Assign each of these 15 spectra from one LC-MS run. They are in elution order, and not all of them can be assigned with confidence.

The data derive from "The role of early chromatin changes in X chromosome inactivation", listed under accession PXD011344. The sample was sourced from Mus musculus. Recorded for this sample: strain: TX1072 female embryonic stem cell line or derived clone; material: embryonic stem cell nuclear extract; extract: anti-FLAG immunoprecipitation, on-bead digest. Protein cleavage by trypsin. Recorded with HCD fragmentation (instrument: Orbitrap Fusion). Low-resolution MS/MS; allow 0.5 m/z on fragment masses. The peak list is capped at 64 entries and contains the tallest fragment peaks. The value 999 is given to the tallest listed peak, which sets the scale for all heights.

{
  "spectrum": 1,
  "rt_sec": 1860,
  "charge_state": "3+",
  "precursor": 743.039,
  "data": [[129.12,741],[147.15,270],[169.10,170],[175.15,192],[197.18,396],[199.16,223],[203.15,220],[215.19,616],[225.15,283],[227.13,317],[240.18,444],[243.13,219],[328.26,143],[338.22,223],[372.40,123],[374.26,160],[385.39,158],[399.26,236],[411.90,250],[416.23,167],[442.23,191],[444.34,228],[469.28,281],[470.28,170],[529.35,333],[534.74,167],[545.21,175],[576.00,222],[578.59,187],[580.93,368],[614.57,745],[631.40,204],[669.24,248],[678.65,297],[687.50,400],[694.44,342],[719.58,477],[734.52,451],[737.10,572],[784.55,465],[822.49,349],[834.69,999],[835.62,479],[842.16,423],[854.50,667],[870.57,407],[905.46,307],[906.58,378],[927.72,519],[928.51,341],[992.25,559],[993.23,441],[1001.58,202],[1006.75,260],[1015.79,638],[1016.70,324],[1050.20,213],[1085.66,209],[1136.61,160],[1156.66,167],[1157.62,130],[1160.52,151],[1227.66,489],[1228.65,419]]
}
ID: QSAEEQAQAQAQAQAAAEKLR, probability 0.90
Theoretical neutral mass: 2226.0989 Da
Explained intensity: 19%
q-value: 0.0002
Protein match: Plectin (Plec, Q9QXS1)
Protein positions: 2264-2284
Organism: Mus musculus
Neutral mass: 2226.095 Da
Fragment matches:
m/z 737.10: precursor-H2O 3+
m/z 842.16: y16 2+ or b17 2+
m/z 687.50: y6
m/z 906.58: y17 2+ or b18 2+
m/z 678.65: y13 2+
m/z 1006.75: y19 2+
m/z 399.26: y3-NH3 or b4-NH3
m/z 199.16: b2-NH3
m/z 1050.20: y20 2+
m/z 1085.66: y10
m/z 175.15: y1
m/z 545.21: b5 or y4
m/z 416.23: y3 or b4
m/z 1156.66: y11
m/z 1157.62: y11 M+1

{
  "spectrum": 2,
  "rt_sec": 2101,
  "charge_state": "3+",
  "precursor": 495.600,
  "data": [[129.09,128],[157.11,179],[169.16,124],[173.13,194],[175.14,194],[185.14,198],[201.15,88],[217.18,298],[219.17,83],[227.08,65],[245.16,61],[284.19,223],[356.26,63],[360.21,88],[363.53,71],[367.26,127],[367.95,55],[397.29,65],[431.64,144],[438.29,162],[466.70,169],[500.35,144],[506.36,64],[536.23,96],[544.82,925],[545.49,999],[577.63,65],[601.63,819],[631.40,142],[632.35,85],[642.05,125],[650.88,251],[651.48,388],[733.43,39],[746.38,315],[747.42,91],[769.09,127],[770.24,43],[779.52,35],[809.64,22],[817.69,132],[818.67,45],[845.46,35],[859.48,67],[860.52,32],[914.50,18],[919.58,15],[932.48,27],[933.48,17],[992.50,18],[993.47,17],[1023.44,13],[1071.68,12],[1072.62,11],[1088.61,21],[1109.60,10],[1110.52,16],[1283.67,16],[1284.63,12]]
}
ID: SPVLPEEAPFSRR, probability 0.99
Theoretical neutral mass: 1483.7783 Da
Explained intensity: 43%
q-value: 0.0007
Protein match: Protein phosphatase 1 regulatory subunit 12C (Ppp1r12c, Q3UMT1)
Protein positions: 411-423
Organism: Mus musculus
Neutral mass: 1483.778 Da
Fragment matches:
m/z 544.82: y9 2+
m/z 601.63: y10 2+
m/z 650.88: y11 2+
m/z 284.19: b3
m/z 185.14: b2
m/z 175.14: y1
m/z 157.11: a2 or y1-H2O
m/z 466.70: y12 3+
m/z 431.64: y7 2+
m/z 367.26: y6 2+
m/z 642.05: y11-H2O 2+
m/z 397.29: b4
m/z 733.43: y6
m/z 845.46: y7-NH3
m/z 1088.61: y9

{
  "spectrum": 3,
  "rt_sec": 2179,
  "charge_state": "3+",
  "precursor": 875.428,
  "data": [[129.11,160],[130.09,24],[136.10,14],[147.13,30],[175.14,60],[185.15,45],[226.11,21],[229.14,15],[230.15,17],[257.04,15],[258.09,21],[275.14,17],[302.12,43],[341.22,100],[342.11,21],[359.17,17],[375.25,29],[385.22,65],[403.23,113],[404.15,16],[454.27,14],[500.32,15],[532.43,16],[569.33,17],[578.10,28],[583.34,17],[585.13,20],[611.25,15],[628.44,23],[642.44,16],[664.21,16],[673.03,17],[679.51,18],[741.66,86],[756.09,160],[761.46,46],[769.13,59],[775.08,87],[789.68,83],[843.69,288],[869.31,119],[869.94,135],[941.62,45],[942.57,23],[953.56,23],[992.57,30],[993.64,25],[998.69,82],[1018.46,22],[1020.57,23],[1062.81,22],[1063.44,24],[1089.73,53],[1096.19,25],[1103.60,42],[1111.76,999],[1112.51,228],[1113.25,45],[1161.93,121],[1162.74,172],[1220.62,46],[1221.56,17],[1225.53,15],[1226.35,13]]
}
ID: [Acetyl]-MKTPENLEEPSATPNPSRTPTER, probability 0.98
Theoretical neutral mass: 2623.2548 Da
Explained intensity: 44%
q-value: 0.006
Protein match: Protein Shroom3 (Shroom3, Q9QXN0)
Protein positions: 1-23
Organism: Mus musculus
Neutral mass: 2623.262 Da
Fragment matches:
m/z 1111.76: y20 2+
m/z 756.09: y14 2+
m/z 1161.93: y21 2+
m/z 403.23: b3
m/z 741.66: y20 3+
m/z 998.69: y18 2+
m/z 385.22: b3-H2O
m/z 175.14: y1
m/z 941.62: y17 2+
m/z 302.12: b2
m/z 375.25: a3
m/z 578.10: y10 2+
m/z 628.44: y11 2+
m/z 404.15: b3 M+1

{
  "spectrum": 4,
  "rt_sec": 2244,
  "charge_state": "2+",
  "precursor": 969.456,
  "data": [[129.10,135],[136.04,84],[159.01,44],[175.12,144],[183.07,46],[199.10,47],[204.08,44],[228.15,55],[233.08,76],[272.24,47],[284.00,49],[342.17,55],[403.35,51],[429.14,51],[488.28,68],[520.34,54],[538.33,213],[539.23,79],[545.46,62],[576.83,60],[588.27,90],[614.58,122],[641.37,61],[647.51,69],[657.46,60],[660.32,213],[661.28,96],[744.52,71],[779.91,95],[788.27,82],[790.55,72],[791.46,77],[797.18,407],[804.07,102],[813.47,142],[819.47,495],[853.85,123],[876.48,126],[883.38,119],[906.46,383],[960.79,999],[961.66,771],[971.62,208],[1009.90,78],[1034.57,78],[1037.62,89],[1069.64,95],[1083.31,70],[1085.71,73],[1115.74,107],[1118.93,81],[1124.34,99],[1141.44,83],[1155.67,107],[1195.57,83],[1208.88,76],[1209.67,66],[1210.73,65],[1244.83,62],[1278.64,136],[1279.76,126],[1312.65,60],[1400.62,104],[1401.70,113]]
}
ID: QERMDQIAPESDYSLR, probability 0.90
Theoretical neutral mass: 1936.8949 Da
Explained intensity: 34%
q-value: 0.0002
Protein match: MORC family CW-type zinc finger protein 3 (Morc3, F7BJB9)
Protein positions: 237-252
Organism: Mus musculus
Neutral mass: 1936.897 Da
Fragment matches:
m/z 960.79: precursor-H2O 2+
m/z 538.33: y4
m/z 660.32: b5
m/z 175.12: y1
m/z 1278.64: y11
m/z 1279.76: y11 M+1
m/z 883.38: b7-H2O
m/z 1401.70: b12 M+1
m/z 1400.62: b12
m/z 661.28: b5 M+1
m/z 1069.64: b9
m/z 1037.62: y9
m/z 136.04: Y immonium
m/z 788.27: b6
m/z 539.23: y4 M+1
m/z 545.46: b4
m/z 520.34: y4-H2O

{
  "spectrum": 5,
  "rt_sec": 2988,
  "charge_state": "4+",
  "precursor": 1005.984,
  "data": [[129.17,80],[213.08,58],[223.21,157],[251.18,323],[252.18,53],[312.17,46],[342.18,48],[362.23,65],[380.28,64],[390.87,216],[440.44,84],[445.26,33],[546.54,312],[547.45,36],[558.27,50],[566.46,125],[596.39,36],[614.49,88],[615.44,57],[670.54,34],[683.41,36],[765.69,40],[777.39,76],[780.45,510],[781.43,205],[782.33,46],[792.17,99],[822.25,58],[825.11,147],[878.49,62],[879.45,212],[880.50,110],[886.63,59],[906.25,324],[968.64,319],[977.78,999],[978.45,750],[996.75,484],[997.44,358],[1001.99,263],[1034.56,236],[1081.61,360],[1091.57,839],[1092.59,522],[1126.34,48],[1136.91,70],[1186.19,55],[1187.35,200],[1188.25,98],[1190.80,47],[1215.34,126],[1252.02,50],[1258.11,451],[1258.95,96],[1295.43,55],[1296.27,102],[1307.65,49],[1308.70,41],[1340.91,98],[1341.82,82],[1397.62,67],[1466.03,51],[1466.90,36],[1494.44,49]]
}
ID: HLESFYEKPPPGFIKEDETKPEDCIPDVPGNEHAR, probability 0.98
Theoretical neutral mass: 4019.9000 Da
Explained intensity: 62%
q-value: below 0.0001
Protein match: Retinitis pigmentosa 9 protein homolog (rp9, P97762)
Protein positions: 39-73
Organism: Mus musculus
Neutral mass: 4019.907 Da
Fragment matches:
m/z 977.78: b25 3+
m/z 1091.57: y10
m/z 1092.59: y10 M+1
m/z 780.45: y7
m/z 996.75: y27 3+
m/z 1081.61: b28 3+
m/z 251.18: b2
m/z 546.54: y10 2+
m/z 1034.56: b8
m/z 390.87: y7 2+
m/z 879.45: y8
m/z 781.43: y7 M+1
m/z 1187.35: b20 2+
m/z 223.21: a2
m/z 825.11: y15 2+
m/z 566.46: b9 2+
m/z 880.50: y8 M+1
m/z 792.17: b20 3+
m/z 614.49: b5 or b10 2+
m/z 440.44: y8 2+
m/z 777.39: b6
m/z 1136.91: y30 3+
m/z 362.23: b3-H2O
m/z 380.28: b3
m/z 878.49: a7
m/z 1295.43: y34 3+
m/z 1466.03: b25 2+
m/z 1494.44: y27 2+
m/z 342.18: y6 2+
m/z 683.41: y6
m/z 596.39: b5-H2O

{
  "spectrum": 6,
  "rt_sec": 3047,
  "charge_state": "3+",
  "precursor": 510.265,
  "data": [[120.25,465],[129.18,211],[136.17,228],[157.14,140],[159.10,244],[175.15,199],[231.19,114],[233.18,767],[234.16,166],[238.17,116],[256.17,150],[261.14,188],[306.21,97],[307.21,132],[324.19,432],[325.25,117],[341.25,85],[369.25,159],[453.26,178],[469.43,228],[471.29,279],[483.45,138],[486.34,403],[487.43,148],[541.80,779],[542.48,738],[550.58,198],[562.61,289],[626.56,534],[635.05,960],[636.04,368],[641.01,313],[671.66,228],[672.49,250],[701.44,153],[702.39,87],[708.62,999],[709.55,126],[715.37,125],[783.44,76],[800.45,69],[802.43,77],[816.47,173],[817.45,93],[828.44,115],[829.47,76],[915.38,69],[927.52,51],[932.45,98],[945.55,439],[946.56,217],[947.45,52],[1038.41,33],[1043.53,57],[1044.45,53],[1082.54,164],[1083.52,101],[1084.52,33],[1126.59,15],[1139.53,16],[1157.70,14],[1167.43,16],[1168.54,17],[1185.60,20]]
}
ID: LFWHEDSKPGTLV, probability 0.99
Theoretical neutral mass: 1527.7722 Da
Explained intensity: 53%
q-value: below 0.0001
Protein match: FERM domain-containing protein 4B (Frmd4b, Q920B0)
Protein positions: 1023-1035
Organism: Mus musculus
Neutral mass: 1527.773 Da
Fragment matches:
m/z 708.62: y12 2+
m/z 635.05: y11 2+
m/z 541.80: y10 2+
m/z 233.18: a2
m/z 120.25: F immonium
m/z 945.55: y9
m/z 486.34: y5
m/z 641.01: b11-H2O 2+
m/z 159.10: W immonium
m/z 946.56: y9 M+1
m/z 261.14: b2
m/z 816.47: y8
m/z 1082.54: y10
m/z 701.44: y7
m/z 487.43: y5 M+1
m/z 828.44: b6
m/z 231.19: y2
m/z 1083.52: y10 M+1
m/z 817.45: y8 M+1
m/z 702.39: y7 M+1
m/z 829.47: b6 M+1
m/z 915.38: b7
m/z 800.45: a6
m/z 1043.53: b8
m/z 927.52: y9-H2O

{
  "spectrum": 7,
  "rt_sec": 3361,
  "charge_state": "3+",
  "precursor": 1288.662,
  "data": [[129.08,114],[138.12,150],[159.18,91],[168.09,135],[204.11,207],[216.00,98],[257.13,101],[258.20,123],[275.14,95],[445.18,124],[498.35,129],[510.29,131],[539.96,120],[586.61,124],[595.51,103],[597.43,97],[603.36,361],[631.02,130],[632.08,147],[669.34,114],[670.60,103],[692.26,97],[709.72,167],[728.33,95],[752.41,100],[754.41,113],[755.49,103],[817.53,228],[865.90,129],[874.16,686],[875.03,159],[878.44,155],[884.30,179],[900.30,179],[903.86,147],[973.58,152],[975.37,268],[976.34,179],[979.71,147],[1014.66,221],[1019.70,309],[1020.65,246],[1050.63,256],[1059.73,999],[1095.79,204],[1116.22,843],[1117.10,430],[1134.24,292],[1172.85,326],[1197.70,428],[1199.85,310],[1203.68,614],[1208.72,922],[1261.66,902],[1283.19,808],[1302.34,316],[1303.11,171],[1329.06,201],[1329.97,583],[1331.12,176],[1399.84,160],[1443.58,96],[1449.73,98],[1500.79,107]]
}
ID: ILRDVHTALSTPGSGQLPGTNDLASTPGSGSSSVSAGLQK, probability 0.90
Theoretical neutral mass: 3862.9661 Da
Explained intensity: 41%
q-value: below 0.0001
Protein match: Disabled homolog 2-interacting protein (Dab2ip, Q3UHC7)
Protein positions: 645-684
Organism: Mus musculus
Neutral mass: 3862.964 Da
Fragment matches:
m/z 1059.73: y23 2+
m/z 1261.66: y14
m/z 1116.22: y24 2+ or b22 2+
m/z 874.16: b17 2+
m/z 1197.70: b38 3+
m/z 603.36: y6
m/z 1172.85: b23 2+
m/z 1302.34: b26 2+
m/z 1019.70: b9
m/z 1329.06: y29 2+
m/z 973.58: y21-H2O 2+
m/z 138.12: y2 2+
m/z 510.29: b9 2+
m/z 498.35: b4
m/z 445.18: y4
m/z 258.20: y2-NH3
m/z 257.13: y2-H2O
m/z 1449.73: y16
m/z 597.43: b5
m/z 275.14: y2

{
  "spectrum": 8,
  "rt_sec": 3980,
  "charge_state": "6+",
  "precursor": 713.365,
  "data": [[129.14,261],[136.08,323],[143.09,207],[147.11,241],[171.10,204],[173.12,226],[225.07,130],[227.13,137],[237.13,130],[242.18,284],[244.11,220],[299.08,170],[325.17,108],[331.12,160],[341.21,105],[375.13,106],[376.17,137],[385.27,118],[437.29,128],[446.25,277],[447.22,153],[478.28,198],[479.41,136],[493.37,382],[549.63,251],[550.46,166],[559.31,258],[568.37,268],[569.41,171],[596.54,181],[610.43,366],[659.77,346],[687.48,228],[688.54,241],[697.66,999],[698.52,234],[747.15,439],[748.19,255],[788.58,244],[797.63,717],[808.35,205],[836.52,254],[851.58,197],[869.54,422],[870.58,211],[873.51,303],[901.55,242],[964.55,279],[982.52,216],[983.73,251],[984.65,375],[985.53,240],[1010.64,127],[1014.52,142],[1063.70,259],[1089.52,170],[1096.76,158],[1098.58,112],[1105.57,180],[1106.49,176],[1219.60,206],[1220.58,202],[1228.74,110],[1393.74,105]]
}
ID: IQVHYYEDGNVQLVSHKDIQDSLTVSNEVQTAKEFIK, probability 0.90
Theoretical neutral mass: 4274.1495 Da
Explained intensity: 39%
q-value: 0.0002
Protein match: F-actin-capping protein subunit alpha-2 (Capza2, P47754)
Protein positions: 194-230
Organism: Mus musculus
Neutral mass: 4274.146 Da
Fragment matches:
m/z 697.66: y12 2+
m/z 797.63: y14 2+
m/z 747.15: y13 2+ or b19 3+
m/z 610.43: b10 2+
m/z 659.77: b11 2+
m/z 136.08: Y immonium
m/z 873.51: b15 2+ or y23 3+
m/z 242.18: b2
m/z 964.55: y8
m/z 129.14: y1-H2O
m/z 1063.70: y9 or b18 2+
m/z 836.52: y7
m/z 147.11: y1
m/z 1219.60: b10
m/z 478.28: b4
m/z 1105.57: b9
m/z 341.21: b3
m/z 1393.74: y12

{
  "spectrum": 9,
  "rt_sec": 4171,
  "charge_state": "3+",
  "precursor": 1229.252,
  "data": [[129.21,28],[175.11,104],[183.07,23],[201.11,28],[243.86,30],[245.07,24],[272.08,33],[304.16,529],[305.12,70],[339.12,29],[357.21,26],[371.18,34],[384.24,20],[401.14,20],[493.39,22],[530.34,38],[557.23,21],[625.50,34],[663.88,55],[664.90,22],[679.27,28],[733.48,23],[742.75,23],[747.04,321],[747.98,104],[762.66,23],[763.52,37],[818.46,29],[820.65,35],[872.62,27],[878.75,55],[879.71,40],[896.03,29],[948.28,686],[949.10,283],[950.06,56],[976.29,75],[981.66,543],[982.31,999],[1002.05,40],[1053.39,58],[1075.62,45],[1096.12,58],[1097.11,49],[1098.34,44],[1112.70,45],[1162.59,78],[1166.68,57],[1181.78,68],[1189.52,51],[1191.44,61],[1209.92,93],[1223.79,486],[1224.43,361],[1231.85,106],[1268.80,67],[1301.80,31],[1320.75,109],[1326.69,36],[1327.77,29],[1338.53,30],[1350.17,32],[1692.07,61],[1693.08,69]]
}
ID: [Acetyl]-SAAEEVDGLGVVRPHYGSVLDNERLTAEEMDER, probability 0.90
Theoretical neutral mass: 3684.7326 Da
Explained intensity: 43%
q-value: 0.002
Neutral mass: 3684.734 Da
Fragment matches:
m/z 982.31: y17 2+
m/z 981.66: y26 3+
m/z 304.16: y2
m/z 747.04: y12 2+
m/z 175.11: y1
m/z 1209.92: b23-H2O 2+
m/z 1692.07: b31 2+
m/z 1075.62: y9-H2O
m/z 530.34: b5
m/z 625.50: y10 2+
m/z 272.08: b3
m/z 201.11: b2
m/z 679.27: y5
m/z 183.07: b2-H2O
m/z 401.14: b4

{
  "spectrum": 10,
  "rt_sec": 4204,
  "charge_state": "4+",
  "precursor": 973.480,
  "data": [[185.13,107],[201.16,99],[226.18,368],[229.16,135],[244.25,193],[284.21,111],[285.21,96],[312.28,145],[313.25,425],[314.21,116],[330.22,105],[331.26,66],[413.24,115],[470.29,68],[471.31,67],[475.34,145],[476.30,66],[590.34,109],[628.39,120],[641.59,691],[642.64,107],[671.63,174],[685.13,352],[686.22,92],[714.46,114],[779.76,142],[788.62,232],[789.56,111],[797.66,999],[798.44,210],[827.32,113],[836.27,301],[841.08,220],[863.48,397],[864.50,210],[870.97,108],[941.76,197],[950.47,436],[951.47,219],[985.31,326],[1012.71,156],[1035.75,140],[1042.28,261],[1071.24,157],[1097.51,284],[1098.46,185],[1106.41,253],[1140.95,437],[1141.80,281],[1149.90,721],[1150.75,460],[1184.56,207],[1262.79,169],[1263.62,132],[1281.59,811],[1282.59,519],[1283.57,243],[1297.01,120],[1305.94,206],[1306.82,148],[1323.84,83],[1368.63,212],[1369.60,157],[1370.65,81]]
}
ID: EVTPYIKKPSLVSDLPWEGASPQSPSFSGSEDSGSPK, probability 0.99
Theoretical neutral mass: 3889.8898 Da
Explained intensity: 65%
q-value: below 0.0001
Protein match: Beta-2-syntrophin (Sntb2, Q61235)
Protein positions: 179-215
Organism: Mus musculus
Neutral mass: 3889.891 Da
Fragment matches:
m/z 797.66: y16 2+
m/z 1281.59: y13
m/z 1149.90: b21 2+
m/z 641.59: y13 2+
m/z 1282.59: y13 M+1
m/z 950.47: y10
m/z 313.25: y3-H2O
m/z 863.48: y9
m/z 226.18: y2-H2O
m/z 685.13: y14 2+
m/z 836.27: b15 2+
m/z 1097.51: y11
m/z 1042.28: b18 2+
m/z 1106.41: b20 2+
m/z 841.08: y17 2+
m/z 951.47: y10 M+1
m/z 1368.63: y14
m/z 864.50: y9 M+1
m/z 1184.56: y12
m/z 1305.94: b24 2+
m/z 244.25: y2
m/z 1098.46: y11 M+1
m/z 1369.60: y14 M+1
m/z 475.34: y5
m/z 312.28: b3-H2O
m/z 779.76: b14 2+
m/z 229.16: b2
m/z 590.34: y6 or b5
m/z 870.97: b24 3+
m/z 330.22: b3
m/z 201.16: a2
m/z 331.26: y3

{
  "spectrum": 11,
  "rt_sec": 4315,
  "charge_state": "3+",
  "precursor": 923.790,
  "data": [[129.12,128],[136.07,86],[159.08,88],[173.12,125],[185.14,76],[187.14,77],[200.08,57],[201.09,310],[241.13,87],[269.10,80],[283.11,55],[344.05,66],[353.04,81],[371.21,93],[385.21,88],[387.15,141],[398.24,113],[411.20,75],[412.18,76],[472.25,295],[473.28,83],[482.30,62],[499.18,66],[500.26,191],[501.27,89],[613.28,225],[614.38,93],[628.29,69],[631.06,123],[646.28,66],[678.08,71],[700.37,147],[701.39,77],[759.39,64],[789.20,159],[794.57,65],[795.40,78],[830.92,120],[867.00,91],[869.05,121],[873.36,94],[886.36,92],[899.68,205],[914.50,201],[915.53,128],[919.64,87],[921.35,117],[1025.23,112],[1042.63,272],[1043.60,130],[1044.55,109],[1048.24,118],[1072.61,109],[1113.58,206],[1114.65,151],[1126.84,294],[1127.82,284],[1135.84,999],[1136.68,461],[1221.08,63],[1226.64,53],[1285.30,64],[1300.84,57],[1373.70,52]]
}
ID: AEEGLPANESFLNGNLAGATLSPMHTK, probability 0.90
Theoretical neutral mass: 2768.3439 Da
Explained intensity: 50%
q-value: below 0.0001
Protein match: Cyclin-dependent kinase-like 5 (Cdkl5, Q3UTQ8)
Protein positions: 356-382
Organism: Mus musculus
Neutral mass: 2768.348 Da
Fragment matches:
m/z 1135.84: y22 2+
m/z 201.09: b2
m/z 472.25: a5
m/z 1042.63: y10
m/z 613.28: y5
m/z 1113.58: y11
m/z 914.50: y8
m/z 500.26: b5
m/z 1114.65: y11 M+1
m/z 700.37: y6
m/z 387.15: b4
m/z 1043.60: y10 M+1
m/z 915.53: y8 M+1
m/z 129.12: y1-H2O
m/z 173.12: a2
m/z 614.38: y5 M+1
m/z 886.36: y17 2+
m/z 385.21: y3
m/z 919.64: b19-H2O 2+
m/z 701.39: y6 M+1
m/z 1285.30: y25 2+
m/z 1221.08: y24 2+
m/z 482.30: b5-H2O
m/z 1226.64: y12

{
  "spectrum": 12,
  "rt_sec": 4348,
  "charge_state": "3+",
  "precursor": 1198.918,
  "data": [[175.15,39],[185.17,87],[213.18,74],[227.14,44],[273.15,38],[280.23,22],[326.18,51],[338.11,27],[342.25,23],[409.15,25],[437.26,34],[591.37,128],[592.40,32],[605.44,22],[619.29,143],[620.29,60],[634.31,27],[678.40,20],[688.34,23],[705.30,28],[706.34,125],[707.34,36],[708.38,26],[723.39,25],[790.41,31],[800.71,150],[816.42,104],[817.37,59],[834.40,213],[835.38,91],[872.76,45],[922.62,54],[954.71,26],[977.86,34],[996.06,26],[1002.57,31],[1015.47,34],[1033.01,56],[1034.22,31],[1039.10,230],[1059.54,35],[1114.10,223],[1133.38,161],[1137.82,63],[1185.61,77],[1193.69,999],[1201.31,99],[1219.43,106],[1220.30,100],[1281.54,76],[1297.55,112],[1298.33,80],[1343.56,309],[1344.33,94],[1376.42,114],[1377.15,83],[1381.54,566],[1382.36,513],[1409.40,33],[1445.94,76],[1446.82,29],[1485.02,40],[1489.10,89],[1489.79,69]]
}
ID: [Gln->pyro-Glu]-QSPWHSQPAGVYASSSVQDFSRPPPQLLSTSNR, probability 0.90
Theoretical neutral mass: 3593.7288 Da
Explained intensity: 51%
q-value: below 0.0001
Protein match: LIM domain only 7 (Lmo7, A0AAQ4VMW3)
Protein positions: 1561-1593
Organism: Mus musculus
Neutral mass: 3593.732 Da
Fragment matches:
m/z 1193.69: b22 2+
m/z 1381.54: y26 2+
m/z 834.40: b7
m/z 1133.38: y31 3+
m/z 800.71: y14 2+
m/z 619.29: b5
m/z 591.37: a5
m/z 706.34: b6
m/z 1297.55: y24 2+
m/z 1219.43: y22 2+
m/z 816.42: b7-H2O
m/z 835.38: b7 M+1
m/z 1489.10: y28 2+
m/z 1137.82: y21 2+
m/z 620.29: b5 M+1
m/z 175.15: y1
m/z 707.34: b6 M+1
m/z 1059.54: b10
m/z 1002.57: b9
m/z 790.41: y7
m/z 688.34: b6-H2O
m/z 605.44: y11 2+

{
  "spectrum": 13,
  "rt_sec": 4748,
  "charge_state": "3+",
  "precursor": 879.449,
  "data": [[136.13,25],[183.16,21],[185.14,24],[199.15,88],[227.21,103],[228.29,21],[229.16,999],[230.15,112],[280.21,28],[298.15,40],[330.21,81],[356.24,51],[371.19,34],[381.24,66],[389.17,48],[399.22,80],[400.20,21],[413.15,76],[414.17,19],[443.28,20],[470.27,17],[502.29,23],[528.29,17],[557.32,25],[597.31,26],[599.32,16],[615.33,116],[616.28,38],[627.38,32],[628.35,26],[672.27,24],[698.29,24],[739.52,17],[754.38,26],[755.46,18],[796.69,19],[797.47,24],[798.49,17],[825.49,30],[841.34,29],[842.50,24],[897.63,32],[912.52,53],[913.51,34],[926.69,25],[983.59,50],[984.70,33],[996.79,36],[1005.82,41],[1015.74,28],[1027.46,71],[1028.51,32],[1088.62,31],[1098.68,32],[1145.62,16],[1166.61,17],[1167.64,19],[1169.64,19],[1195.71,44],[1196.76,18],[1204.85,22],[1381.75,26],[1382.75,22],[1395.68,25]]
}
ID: LLESGDPEADPASEKLQASAPSLTPI, probability 0.99
Theoretical neutral mass: 2635.3229 Da
Explained intensity: 55%
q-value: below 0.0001
Protein match: Gap junction beta-3 protein (Gjb3, P28231)
Protein positions: 245-270
Organism: Mus musculus
Neutral mass: 2635.325 Da
Fragment matches:
m/z 229.16: y2
m/z 615.33: b6
m/z 227.21: b2
m/z 199.15: a2
m/z 330.21: y3
m/z 1027.46: b10
m/z 912.52: b9
m/z 356.24: b3
m/z 616.28: b6 M+1
m/z 913.51: b9 M+1
m/z 627.38: y6
m/z 1028.51: b10 M+1
m/z 841.34: b8
m/z 597.31: b6-H2O
m/z 926.69: b18 2+
m/z 1204.85: b24 2+

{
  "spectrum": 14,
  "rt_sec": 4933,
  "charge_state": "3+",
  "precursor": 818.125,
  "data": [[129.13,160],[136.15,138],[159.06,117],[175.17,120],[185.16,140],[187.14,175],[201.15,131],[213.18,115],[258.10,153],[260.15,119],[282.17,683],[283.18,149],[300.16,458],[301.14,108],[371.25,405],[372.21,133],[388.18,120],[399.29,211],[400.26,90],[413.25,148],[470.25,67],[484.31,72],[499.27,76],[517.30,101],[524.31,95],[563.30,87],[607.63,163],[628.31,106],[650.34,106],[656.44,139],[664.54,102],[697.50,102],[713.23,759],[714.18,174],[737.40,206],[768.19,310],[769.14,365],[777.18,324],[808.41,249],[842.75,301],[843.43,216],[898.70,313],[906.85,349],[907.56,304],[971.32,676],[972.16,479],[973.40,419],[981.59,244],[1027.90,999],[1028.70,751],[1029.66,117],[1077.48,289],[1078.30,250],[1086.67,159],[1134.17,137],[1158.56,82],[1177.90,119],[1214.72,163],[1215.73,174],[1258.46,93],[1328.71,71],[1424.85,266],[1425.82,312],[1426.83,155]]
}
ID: VSLVLEQMQPLGALAGQAELTRK, probability 0.99
Theoretical neutral mass: 2451.3519 Da
Explained intensity: 44%
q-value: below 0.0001
Protein match: Isoform 2 of Cingulin (Cgn, P59242-2)
Protein positions: 325-347
Organism: Mus musculus
Neutral mass: 2451.353 Da
Fragment matches:
m/z 1027.90: y19 2+
m/z 713.23: y14 2+
m/z 282.17: b3-H2O
m/z 971.32: y18 2+
m/z 300.16: b3
m/z 906.85: y17 2+
m/z 777.18: y15 2+
m/z 842.75: y16 2+
m/z 1077.48: y20 2+
m/z 1424.85: y14
m/z 399.29: b4
m/z 187.14: b2
m/z 1214.72: y12
m/z 129.13: y1-H2O
m/z 1086.67: y10
m/z 159.06: a2
m/z 628.31: y5-H2O
m/z 664.54: y13 2+
m/z 517.30: y4
m/z 499.27: y4-H2O
m/z 484.31: a5
m/z 470.25: y14-NH3 3+

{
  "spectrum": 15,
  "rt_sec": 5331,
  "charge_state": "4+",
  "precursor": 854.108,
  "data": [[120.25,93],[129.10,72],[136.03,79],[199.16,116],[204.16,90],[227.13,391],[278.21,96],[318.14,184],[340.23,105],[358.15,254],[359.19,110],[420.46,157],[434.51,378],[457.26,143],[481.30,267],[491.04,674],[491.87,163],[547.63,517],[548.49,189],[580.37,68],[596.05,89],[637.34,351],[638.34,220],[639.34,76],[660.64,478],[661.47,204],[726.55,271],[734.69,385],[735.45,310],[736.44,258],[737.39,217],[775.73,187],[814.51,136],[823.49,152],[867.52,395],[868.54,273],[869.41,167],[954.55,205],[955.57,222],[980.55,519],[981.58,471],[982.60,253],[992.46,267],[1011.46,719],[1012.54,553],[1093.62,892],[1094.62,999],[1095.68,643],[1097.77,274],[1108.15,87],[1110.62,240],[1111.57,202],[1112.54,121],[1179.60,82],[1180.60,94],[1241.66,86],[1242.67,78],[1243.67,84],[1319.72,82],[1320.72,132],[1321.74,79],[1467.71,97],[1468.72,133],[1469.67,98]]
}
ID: LLDDISNGYDDTEDGGHTLGDCSYSYETTEK, probability 0.60
Neutral mass: 3412.403 Da
Fragment matches:
m/z 1093.62: b21-H2O 2+
m/z 867.52: y15 2+
m/z 227.13: b2
m/z 726.55: b13 2+
m/z 457.26: b4
m/z 1468.72: b27 2+
m/z 199.16: a2
m/z 136.03: Y immonium
m/z 129.10: y1-H2O